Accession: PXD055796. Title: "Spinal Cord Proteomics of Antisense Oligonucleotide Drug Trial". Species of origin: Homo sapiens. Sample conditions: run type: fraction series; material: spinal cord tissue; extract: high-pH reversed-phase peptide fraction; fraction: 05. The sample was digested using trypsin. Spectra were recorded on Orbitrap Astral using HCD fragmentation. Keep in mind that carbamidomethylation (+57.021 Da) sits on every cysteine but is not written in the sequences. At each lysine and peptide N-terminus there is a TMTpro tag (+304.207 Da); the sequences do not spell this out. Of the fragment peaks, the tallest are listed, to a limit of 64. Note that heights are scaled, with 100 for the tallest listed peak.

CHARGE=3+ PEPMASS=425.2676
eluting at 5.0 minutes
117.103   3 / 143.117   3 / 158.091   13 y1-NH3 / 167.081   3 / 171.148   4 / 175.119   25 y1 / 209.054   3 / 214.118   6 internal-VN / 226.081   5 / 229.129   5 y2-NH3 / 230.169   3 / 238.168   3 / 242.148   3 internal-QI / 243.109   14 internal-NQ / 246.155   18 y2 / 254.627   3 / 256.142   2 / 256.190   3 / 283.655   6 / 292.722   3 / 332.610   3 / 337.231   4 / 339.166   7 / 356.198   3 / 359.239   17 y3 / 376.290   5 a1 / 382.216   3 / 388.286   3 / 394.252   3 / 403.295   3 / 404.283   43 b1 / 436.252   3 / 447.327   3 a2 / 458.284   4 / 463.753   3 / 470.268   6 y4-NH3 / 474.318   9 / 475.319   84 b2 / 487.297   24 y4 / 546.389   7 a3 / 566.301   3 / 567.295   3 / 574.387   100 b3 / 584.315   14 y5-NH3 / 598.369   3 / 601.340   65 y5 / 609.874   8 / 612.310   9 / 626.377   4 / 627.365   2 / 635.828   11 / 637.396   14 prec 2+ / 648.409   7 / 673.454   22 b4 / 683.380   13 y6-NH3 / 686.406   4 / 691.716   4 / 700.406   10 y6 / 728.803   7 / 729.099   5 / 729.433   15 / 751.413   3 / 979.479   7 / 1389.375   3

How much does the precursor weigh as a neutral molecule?
1272.781 Da, the result of (m/z minus 1.00728) times 3.

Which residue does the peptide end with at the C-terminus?
Residue: arginine (R).

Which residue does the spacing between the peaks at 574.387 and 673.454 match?
That is a gap of 99.067, so it matches valine (V) (residue mass 99.068).

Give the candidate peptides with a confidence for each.
1. VAVVNQIAR 0.99